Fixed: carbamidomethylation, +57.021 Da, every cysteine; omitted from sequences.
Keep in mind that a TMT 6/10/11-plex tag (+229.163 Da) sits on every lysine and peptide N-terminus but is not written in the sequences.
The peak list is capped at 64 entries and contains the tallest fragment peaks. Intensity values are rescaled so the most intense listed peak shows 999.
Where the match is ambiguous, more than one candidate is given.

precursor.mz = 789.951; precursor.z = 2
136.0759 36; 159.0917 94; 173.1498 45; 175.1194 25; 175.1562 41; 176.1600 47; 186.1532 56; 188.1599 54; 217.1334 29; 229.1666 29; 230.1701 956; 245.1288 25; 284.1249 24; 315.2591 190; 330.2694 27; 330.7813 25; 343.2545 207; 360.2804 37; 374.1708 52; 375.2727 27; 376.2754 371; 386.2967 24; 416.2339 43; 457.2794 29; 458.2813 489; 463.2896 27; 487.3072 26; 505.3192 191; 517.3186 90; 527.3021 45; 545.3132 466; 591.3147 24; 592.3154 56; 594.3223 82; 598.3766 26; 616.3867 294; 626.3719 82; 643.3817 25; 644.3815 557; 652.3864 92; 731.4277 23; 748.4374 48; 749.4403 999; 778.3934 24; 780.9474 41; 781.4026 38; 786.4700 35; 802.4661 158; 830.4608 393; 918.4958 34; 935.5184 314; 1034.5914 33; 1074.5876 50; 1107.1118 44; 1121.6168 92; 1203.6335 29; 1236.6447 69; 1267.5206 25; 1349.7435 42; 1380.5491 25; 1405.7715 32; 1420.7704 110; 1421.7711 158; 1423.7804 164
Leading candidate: IDSVWPFEK
Confidence: secure
Could also be: nothing close
Calculated monoisotopic mass: 1577.8859 Da
Share of listed intensity explained: 81%
Cleavages seen: 8 of 8
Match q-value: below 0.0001
Protein: Synaptic vesicle membrane protein VAT-1 homolog (Vat1, Q3MIE4)
Location: 369-377
Species: Rattus norvegicus
Measured neutral mass: 1577.887 Da
Assigned peaks:
y_4	749.4403
cleaved tag	230.1701
b_4	644.3815
b_2	458.2813
b_3	545.3132
b_5	830.4608
y_1	376.2754
y_5	935.5184
a_4	616.3867
b_1	343.2545
y_2	505.3192
a_1	315.2591
a_5	802.4661
W immonium	159.0917
y_7	1121.6168
y_3	652.3864
a_3	517.3186
b_4-18	626.3719
y_8	1236.6447
internal PFE	374.1708
b_7	1074.5876
b_3-18	527.3021
precursor-18^2	780.9474
y_5-17	918.4958
y_6	1034.5914
internal PF-28	217.1334
b_8	1203.6335
y_2-18	487.3072
internal PF	245.1288
y_4-18	731.4277

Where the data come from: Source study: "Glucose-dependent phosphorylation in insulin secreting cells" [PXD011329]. organism=Rattus norvegicus. The sample: strain: INS-1E; material: cell lysate; medium: Krebs-Ringer bicarbonate HEPES buffer; multiplexed conditions: high glucose 16.7 mM and low glucose 2.5 mM at 5, 30 and 60 min. The peptides result from digestion with trypsin. The mass spectrometer used for acquisition was LTQ Orbitrap Elite.